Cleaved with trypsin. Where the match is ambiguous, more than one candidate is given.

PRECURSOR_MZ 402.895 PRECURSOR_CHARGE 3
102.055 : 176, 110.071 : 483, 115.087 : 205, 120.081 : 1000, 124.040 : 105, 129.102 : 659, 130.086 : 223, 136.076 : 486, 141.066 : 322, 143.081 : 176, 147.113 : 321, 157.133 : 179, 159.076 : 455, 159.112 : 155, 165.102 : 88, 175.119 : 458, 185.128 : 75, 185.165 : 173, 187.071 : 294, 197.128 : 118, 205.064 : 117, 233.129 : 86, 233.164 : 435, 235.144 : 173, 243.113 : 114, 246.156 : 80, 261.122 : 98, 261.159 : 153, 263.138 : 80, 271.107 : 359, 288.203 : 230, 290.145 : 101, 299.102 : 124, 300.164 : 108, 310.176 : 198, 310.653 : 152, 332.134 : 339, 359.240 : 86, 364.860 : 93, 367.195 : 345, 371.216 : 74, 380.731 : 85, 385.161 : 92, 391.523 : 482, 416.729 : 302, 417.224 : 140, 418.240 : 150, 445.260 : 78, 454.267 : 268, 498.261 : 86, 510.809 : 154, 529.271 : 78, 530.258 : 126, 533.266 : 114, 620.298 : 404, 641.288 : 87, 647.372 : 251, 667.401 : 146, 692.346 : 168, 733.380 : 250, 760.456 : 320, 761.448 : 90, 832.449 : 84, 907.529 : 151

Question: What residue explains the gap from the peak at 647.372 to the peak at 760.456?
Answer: The residue mass of leucine or isoleucine (L/I) is 113.084, which matches the gap of 113.084.

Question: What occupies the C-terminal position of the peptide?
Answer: Lysine, symbol K.

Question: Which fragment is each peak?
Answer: 102.055 [immonium E], 120.081 [immonium F], 129.102 [y1-H2O], 130.086 [y1-NH3], 147.113 [y1], 159.076 [a2], 187.071 [b2], 380.731 [y6(2+)], 445.260 [y7-H2O(2+)], 454.267 [y7(2+)], 510.809 [y8(2+)], 647.372 [y5], 760.456 [y6], 907.529 [y7]

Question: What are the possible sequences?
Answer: GEIFLDEKKK
Probability: 99%
Likely interfering peptide: NPYVLSDKDR [z=3] - 175.119 [y1], 290.145 [y2], 418.240 [y3], 533.266 [y4], 620.298 [y5], 733.380 [y6], 832.449 [y7]